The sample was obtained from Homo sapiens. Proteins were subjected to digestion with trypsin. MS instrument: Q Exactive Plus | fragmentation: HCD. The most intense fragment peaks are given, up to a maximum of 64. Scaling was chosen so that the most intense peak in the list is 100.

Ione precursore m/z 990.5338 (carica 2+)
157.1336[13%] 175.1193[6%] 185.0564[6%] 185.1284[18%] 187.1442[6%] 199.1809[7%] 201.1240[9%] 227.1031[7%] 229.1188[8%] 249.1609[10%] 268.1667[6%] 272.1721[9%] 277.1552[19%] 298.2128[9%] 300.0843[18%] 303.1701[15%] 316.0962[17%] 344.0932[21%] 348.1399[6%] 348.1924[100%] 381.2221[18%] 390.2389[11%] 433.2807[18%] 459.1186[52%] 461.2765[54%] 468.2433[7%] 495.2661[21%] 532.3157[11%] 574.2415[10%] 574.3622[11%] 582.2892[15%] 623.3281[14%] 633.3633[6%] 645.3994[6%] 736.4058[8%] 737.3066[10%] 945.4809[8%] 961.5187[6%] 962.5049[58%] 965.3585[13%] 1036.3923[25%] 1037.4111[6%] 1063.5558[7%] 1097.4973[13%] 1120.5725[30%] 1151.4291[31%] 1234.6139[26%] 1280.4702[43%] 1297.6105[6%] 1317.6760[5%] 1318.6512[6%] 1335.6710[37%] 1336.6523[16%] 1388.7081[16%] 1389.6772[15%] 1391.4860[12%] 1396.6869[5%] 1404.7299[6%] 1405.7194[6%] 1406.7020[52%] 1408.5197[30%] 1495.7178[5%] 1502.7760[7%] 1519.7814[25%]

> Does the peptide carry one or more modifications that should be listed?
Yes, specifically a heavy SILAC label on K18.

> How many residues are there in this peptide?
It contains 18 residues.

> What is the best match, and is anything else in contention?
ALYLIATNGTPELQNPEK[+8.0142] (99%)

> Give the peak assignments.
381.2221: y3
495.2661: y4
623.3281: y5
736.4058: y6
962.5049: y8
1063.5558: y9
1120.5725: y10
1234.6139: y11
1335.6710: y12
1406.7020: y13
1519.7814: y14
185.1284: b2
348.1924: b3
461.2765: b4
574.3622: b5
645.3994: b6
945.4809: y8-NH3
1318.6512: y12-NH3
1388.7081: y13-H2O
1389.6772: y13-NH3
1502.7760: y14-NH3
157.1336: a2
433.2807: a4
227.1031: PE internal
249.1609: LY-CO internal
277.1552: LY internal
298.2128: LIA internal
390.2389: LYL internal
468.2433: PELQ internal
582.2892: PELQN internal